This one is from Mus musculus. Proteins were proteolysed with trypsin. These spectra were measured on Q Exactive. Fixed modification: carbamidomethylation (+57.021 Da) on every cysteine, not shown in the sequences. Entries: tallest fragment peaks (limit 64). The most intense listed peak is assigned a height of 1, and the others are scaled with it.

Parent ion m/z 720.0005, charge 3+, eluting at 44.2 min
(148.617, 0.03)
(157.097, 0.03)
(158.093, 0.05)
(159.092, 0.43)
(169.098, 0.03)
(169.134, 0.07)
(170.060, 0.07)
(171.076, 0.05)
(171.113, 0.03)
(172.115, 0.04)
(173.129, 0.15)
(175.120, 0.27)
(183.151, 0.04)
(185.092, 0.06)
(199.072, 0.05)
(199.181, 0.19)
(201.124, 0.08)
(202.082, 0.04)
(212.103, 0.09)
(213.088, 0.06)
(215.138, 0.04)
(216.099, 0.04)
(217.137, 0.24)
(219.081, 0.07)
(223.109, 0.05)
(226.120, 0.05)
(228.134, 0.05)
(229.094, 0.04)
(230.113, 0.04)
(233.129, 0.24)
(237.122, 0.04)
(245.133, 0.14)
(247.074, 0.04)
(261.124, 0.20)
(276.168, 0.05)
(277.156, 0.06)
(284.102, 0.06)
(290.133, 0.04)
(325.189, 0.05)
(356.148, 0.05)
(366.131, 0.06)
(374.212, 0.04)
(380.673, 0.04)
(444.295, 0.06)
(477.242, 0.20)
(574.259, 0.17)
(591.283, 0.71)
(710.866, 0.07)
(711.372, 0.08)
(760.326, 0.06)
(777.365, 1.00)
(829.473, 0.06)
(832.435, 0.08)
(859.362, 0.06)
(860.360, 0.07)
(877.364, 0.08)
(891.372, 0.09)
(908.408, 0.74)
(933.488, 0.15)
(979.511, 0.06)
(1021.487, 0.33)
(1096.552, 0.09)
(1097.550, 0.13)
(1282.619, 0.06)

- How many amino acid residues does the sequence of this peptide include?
  Residue count: 18.

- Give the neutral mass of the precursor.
  2156.980 Da, obtained as 3 × (m/z − 1.00728).

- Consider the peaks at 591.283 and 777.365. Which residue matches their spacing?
  Observed 186.082, residue mass 186.079, matched to tryptophan (W).

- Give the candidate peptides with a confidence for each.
  MLNSNTESPYLMWNNSTR
Reliability: high
Could also be: nothing close

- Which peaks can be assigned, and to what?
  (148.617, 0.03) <unassigned>
(157.097, 0.03) <int. SP-CO>
(158.093, 0.05) <y1-NH3>
(159.092, 0.43) <immonium W>
(169.098, 0.03) <unassigned>
(169.134, 0.07) <unassigned>
(170.060, 0.07) <unassigned>
(171.076, 0.05) <unassigned>
(171.113, 0.03) <unassigned>
(172.115, 0.04) <unassigned>
(173.129, 0.15) <unassigned>
(175.120, 0.27) <y1>
(183.151, 0.04) <unassigned>
(185.092, 0.06) <int. SP>
(199.072, 0.05) <unassigned>
(199.181, 0.19) <unassigned>
(201.124, 0.08) <unassigned>
(202.082, 0.04) <int. NS>
(212.103, 0.09) <unassigned>
(213.088, 0.06) <unassigned>
(215.138, 0.04) <unassigned>
(216.099, 0.04) <int. NT>
(217.137, 0.24) <a2>
(219.081, 0.07) <unassigned>
(223.109, 0.05) <unassigned>
(226.120, 0.05) <unassigned>
(228.134, 0.05) <int. LN>
(229.094, 0.04) <int. NN>
(230.113, 0.04) <unassigned>
(233.129, 0.24) <int. PY-CO>
(237.122, 0.04) <unassigned>
(245.133, 0.14) <b2>
(247.074, 0.04) <unassigned>
(261.124, 0.20) <int. PY>
(276.168, 0.05) <y2>
(277.156, 0.06) <int. YL>
(284.102, 0.06) <unassigned>
(290.133, 0.04) <unassigned>
(325.189, 0.05) <unassigned>
(356.148, 0.05) <unassigned>
(366.131, 0.06) <unassigned>
(374.212, 0.04) <unassigned>
(380.673, 0.04) <y6-NH3^2>
(444.295, 0.06) <unassigned>
(477.242, 0.20) <y4>
(574.259, 0.17) <y5-NH3>
(591.283, 0.71) <y5>
(710.866, 0.07) <unassigned>
(711.372, 0.08) <unassigned>
(760.326, 0.06) <unassigned>
(777.365, 1.00) <y6>
(829.473, 0.06) <unassigned>
(832.435, 0.08) <unassigned>
(859.362, 0.06) <b8-H2O>
(860.360, 0.07) <unassigned>
(877.364, 0.08) <b8>
(891.372, 0.09) <y7-NH3>
(908.408, 0.74) <y7>
(933.488, 0.15) <unassigned>
(979.511, 0.06) <unassigned>
(1021.487, 0.33) <y8>
(1096.552, 0.09) <unassigned>
(1097.550, 0.13) <unassigned>
(1282.619, 0.06) <unassigned>

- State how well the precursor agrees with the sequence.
  The calculated value is m/z 719.9946, and the resulting error is +8.2 ppm.

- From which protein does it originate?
  DnaJ heat shock protein family (Hsp40) member C13 (Dnajc13, D4AFX7), residues 1637 to 1654.

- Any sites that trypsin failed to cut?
  It has none.